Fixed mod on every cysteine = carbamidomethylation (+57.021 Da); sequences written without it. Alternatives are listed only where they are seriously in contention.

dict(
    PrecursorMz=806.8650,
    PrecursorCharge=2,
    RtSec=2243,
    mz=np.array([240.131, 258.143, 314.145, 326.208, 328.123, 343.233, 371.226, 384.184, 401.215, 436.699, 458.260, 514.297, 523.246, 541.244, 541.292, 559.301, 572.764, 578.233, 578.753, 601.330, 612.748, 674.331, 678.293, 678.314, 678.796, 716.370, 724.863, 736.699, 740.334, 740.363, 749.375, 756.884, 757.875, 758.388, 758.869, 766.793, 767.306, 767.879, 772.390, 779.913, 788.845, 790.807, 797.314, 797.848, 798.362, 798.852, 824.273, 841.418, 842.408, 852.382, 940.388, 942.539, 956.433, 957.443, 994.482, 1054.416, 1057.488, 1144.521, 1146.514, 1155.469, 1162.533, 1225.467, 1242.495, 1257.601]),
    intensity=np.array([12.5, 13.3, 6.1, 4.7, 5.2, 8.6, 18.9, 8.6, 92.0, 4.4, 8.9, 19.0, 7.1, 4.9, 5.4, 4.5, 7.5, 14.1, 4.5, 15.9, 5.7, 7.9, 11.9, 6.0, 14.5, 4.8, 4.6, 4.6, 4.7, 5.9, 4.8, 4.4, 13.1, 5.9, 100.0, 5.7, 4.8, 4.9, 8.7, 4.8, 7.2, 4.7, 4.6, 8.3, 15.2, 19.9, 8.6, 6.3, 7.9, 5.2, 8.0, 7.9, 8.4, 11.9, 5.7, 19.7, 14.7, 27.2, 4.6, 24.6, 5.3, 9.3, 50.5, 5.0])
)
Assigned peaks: y3 +PER = 401.215, y4 +L = 514.297, y5 +S = 601.330, y7 +GN = 772.390, y9 +DS[Phospho] = 1054.416, y10 +T = 1155.469, y10²⁺ = 578.233, y11 +S = 1242.495, y12²⁺ +I = 678.293, b3 +GSL = 258.143, b4 +I = 371.226, b5 +S = 458.260, b6 +T = 559.301, b7 +D = 674.331, y3-NH3 = 384.184, y8-H3PO4 = 841.418, y9-H3PO4 = 956.433, y10-H3PO4 = 1057.488, y11-H3PO4 = 1144.521, y11-NH3 = 1225.467, y11-H3PO4²⁺ = 572.764, y11-H2O²⁺ = 612.748, y12-H3PO4 = 1257.601, b3-H2O = 240.131, b6-H2O = 541.292, a4 = 343.233, parent-H3PO4²⁺ = 757.875, parent-H2O²⁺ = 797.848, parent-NH3²⁺ = 798.362, y12²⁺ iso1 = 678.796
Sequences that fit: {"GSLISTDS[Phospho]GNSLPER": 0.99}
Modifications: phosphorylation on S8
Share of listed intensity explained: 61%
Protein match: Dedicator of cytokinesis protein 9 (DOCK9, Q9BZ29)
Location: 1254-1268
Species: Homo sapiens
Order not shown by the fragments: G1-L3, G9-N10, P13-R15

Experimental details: Biological source: Homo sapiens. Digestion: trypsin. These spectra were measured on autoflex.